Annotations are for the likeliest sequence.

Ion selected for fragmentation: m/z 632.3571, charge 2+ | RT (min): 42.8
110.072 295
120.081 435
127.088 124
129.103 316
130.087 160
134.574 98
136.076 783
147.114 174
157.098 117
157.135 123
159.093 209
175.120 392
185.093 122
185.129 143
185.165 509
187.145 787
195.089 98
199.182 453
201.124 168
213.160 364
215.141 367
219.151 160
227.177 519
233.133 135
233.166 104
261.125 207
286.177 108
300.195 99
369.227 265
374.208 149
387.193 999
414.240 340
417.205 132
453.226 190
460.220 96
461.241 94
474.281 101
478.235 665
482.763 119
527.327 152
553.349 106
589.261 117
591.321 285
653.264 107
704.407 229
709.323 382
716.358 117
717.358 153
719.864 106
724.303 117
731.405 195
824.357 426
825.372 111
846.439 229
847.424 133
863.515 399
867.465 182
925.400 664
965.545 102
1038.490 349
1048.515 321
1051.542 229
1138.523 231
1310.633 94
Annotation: y1 at 147.114 | y4 at 478.235 | y5 at 591.321 | y6 at 704.407 | y7 at 867.465 | y8^2+ at 482.763 | y9 at 1051.542 | b2 at 213.160 | b3 at 300.195 | y1-H2O at 129.103 | y1-NH3 at 130.087 | y4-CH4SO at 414.240 | y4-H2O at 460.220 | a2 at 185.165 | internal-PYI at 374.208 | internal-SPYI at 461.241 | immonium Y at 136.076
Best candidate: IVSPYIIPSM[Oxidation]K
Estimated probability: 99%
Mods: oxidation on M10
Chemical formula: C59H98N12O16S
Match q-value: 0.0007
From protein: Cytochrome b mRNA maturase bI2 (BI2, P03873)
Stretches of unproven order: I1-V2, P8-M10

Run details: The sample was obtained from Saccharomyces cerevisiae. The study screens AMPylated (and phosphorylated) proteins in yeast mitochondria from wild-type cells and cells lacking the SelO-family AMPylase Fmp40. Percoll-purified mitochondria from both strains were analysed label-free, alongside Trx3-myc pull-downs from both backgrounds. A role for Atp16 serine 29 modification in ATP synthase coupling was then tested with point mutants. Conditions of this sample: material: mitochondria; genotype: wild type; method: Orbitrap Exploris 480, DDA positive mode. Digestion was done with trypsin. The technique used to fragment the peptides was HCD.